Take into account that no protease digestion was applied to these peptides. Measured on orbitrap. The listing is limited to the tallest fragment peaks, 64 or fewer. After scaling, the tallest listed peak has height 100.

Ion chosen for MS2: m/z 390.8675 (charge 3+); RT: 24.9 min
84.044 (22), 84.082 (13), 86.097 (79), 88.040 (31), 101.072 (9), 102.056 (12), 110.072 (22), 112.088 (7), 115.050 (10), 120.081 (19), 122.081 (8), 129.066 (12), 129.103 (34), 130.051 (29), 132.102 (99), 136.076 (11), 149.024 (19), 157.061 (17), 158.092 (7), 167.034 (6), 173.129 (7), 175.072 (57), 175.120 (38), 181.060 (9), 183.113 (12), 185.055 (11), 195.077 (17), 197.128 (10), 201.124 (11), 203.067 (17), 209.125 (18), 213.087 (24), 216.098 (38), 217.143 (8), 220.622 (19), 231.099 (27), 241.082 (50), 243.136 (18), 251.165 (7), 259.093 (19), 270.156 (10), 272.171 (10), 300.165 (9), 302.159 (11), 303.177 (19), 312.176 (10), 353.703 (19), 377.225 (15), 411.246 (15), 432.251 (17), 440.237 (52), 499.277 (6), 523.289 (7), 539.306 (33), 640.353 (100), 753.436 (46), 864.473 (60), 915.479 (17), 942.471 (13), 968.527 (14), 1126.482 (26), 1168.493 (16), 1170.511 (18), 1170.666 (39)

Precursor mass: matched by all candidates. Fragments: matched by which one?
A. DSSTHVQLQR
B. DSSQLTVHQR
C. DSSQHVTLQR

B
Match counts for b and y ions: 4 for A, 11 for B and 6 for C.

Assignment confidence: high, 99%
Identified fragments: 175.12: y1 | 303.18: y2 | 440.24: y3 | 220.62: y3++ | 539.31: y4 | 270.16: y4++ | 640.35: y5 | 753.44: y6 | 377.23: y6++ | 968.53: y8 | 203.07: b2 | 158.09: y1-NH3 | 864.47: y7-NH3 | 432.25: y7-H2O++ | 185.06: b2-H2O | 88.04: a1 | 175.07: a2 | 173.13: TV-CO internal | 183.11: TV-H2O internal | 201.12: TV internal | 216.10: SQ internal | 84.04: imm Q-NH3 | 86.10: imm L/I | 101.07: imm Q | 110.07: imm H | 112.09: imm R-NH3